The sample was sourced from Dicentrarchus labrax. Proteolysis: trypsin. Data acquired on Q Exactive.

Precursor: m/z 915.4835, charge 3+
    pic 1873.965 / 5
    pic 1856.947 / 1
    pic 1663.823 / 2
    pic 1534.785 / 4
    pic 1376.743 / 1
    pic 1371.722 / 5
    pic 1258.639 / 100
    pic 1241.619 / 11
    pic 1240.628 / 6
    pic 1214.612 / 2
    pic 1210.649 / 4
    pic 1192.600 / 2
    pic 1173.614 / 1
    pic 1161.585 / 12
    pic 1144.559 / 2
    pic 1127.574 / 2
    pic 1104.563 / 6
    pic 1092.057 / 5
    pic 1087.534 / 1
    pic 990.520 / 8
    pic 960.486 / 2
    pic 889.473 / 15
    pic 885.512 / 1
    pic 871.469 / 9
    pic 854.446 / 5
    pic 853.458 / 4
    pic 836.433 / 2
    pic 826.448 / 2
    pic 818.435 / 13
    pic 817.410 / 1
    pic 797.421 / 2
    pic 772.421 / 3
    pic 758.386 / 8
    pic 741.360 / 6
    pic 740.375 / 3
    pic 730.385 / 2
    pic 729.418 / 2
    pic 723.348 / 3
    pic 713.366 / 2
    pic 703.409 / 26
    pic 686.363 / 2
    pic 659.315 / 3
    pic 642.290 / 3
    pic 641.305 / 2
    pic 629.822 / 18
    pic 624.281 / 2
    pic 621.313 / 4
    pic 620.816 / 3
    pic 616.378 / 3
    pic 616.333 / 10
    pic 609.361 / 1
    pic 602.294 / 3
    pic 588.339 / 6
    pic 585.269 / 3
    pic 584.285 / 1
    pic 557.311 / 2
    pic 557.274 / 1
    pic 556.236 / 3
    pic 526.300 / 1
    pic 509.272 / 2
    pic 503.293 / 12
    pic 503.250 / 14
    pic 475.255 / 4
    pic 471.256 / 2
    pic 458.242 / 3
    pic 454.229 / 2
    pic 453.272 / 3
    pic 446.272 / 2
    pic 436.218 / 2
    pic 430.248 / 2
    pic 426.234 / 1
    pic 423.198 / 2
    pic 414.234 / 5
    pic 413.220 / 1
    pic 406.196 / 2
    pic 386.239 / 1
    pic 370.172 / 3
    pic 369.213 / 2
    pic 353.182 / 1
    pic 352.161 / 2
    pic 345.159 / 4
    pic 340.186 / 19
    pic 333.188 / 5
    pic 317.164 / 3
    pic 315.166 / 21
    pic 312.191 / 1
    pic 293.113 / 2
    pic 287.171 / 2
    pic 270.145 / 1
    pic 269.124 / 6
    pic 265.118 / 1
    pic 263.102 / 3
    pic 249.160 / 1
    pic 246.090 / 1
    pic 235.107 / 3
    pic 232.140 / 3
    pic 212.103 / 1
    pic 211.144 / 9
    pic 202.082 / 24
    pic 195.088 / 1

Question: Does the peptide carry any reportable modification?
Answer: No modification to report.

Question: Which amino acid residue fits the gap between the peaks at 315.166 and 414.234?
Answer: The distance between the peaks is 99.068, which fits the residue mass of valine (V), 99.068.

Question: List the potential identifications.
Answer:
  SNLVGMGVIPLEYLPGNTADSLGLTGR - 99%

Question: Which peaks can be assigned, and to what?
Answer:
232.140  y2
333.188  y3
446.272  y4
503.293  y5
616.378  y6
703.409  y7
818.435  y8
889.473  y9
990.520  y10
1104.563  y11
1161.585  y12
1258.639  y13
629.822  y13(2+)
1371.722  y14
686.363  y14(2+)
1534.785  y15
1663.823  y16
1873.965  y18
202.082  b2
315.166  b3
414.234  b4
471.256  b5
602.294  b6
659.315  b7
758.386  b8
871.469  b9
1210.649  b12
1087.534  y11-17
1144.559  y12-17
1240.628  y13-18
1241.619  y13-17
620.816  y13-18(2+)
621.313  y13-17(2+)
1856.947  y18-17
454.229  b5-17
584.285  b6-18
585.269  b6-17
641.305  b7-18
642.290  b7-17
740.375  b8-18
741.360  b8-17
853.458  b9-18
854.446  b9-17
287.171  a3
386.239  a4
211.144  int(IP)
246.090  int(GMG)
265.118  int(EY-28)
269.124  int(PGN)
293.113  int(EY)
340.186  int(PLE)
345.159  int(VGMG)
370.172  int(PGNT)
406.196  int(LEY)
453.272  int(IPLE)
503.250  int(PLEY)
556.236  int(PGNTAD)
616.333  int(PLEYL)

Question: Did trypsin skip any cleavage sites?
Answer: The peptide contains none.

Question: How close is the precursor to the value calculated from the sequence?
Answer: The deviation from the calculated m/z of 915.4811 is +2.6 ppm.

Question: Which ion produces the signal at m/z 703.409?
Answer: m/z 703.409 is identified as y7, representing the last 7 residues (SLGLTGR), charge 1+.

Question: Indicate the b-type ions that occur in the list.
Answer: b2, b3, b4, b5, b6, b7, b8, b9 and b12.